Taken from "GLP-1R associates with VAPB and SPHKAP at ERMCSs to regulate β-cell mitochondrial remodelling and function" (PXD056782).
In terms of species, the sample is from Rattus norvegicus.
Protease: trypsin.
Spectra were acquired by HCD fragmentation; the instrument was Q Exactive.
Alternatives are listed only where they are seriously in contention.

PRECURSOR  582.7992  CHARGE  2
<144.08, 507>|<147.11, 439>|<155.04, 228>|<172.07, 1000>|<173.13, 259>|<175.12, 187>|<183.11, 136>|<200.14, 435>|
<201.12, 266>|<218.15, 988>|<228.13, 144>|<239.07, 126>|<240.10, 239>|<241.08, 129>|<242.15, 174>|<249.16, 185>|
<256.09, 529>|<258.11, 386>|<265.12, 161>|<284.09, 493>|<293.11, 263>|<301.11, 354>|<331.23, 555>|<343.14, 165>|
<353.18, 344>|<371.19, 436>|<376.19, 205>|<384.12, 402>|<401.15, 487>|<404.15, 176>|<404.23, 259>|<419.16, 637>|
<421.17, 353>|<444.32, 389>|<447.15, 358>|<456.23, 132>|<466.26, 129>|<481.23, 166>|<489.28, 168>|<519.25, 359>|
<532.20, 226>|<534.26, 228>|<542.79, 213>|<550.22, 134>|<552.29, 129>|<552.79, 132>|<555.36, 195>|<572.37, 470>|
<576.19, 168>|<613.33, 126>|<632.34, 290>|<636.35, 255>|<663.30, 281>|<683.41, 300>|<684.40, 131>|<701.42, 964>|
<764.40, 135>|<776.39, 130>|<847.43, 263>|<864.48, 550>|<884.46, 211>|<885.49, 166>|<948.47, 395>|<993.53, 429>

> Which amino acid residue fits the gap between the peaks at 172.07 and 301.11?
Taking the difference yields 129.04, in agreement with glutamate (E), residue mass 129.04.

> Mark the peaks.
144.08 a1, 147.11 y1, 172.07 b1, 200.14 y2-H2O, 201.12 y2-NH3, 218.15 y2, 240.10 internal-EQ-H2O, 242.15 internal-QL, 258.11 internal-EQ, 265.12 internal-EY-CO, 284.09 b2-NH3, 293.11 internal-EY, 301.11 b2, 331.23 y3, 353.18 internal-EQL-H2O, 371.19 internal-EQL, 421.17 internal-YEQ, 444.32 y4, 447.15 b3-NH3, 534.26 internal-YEQL, 550.22 internal-EYEQ, 572.37 y5, 576.19 b4-NH3, 683.41 y6-H2O, 701.42 y6, 864.48 y7, 993.53 y8

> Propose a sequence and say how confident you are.
[Carbamyl]-QEYEQLIAK
Confidence: 0.85
Competing matches: none of these (confidence 0.15)